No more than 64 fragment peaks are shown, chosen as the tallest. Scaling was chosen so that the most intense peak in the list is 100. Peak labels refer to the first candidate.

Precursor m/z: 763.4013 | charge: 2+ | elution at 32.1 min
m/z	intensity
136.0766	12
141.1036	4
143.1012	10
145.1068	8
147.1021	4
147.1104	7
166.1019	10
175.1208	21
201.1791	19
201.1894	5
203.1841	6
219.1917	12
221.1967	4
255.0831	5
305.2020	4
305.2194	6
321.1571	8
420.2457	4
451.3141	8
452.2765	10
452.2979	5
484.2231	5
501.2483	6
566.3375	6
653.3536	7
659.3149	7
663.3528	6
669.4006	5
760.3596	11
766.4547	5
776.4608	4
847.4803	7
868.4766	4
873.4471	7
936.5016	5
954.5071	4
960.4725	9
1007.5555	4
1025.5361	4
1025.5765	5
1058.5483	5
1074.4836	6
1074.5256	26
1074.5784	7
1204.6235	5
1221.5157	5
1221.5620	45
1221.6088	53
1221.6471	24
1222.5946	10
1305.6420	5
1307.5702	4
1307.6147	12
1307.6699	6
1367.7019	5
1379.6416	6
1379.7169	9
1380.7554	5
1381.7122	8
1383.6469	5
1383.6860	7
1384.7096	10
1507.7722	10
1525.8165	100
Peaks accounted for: 175.12 [y1], 501.25 [y3], 659.31 [y5], 760.36 [y6], 873.45 [y7], 960.47 [y8], 1074.53 [y9], 452.28 [b1], 653.35 [b3], 766.45 [b4], 954.51 [b6], 1025.58 [b7], 321.16 [y2-17], 484.22 [y3-17], 936.50 [b6-18], 1007.56 [b7-18], 136.08 [immonium Y]
Rank 1: [+304.2054]-FNSITSAYYR (0.99)
Mods: an iTRAQ 8-plex tag on the N-terminus | Elemental formula: C63[13C]7H104N17[15N]O20 | Monoisotopic mass: 1524.7879 Da | Precursor error: +0.1 ppm | Explained intensity: 23% | Backbone bonds with an ion: 8 of 9 | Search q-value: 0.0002 | Protein: small monomeric GTPase (RAB12, A0ABI7WED7) | Protein's organism: Felis catus | Precursor neutral mass: 1524.788 Da | Order not shown by the fragments: none

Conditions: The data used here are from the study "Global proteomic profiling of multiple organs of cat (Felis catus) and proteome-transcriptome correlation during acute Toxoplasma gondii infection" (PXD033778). Species of origin: Felis catus. Experimental condition: time: 7 days post-infection. Digestion protease: trypsin. The data come from TripleTOF 5600.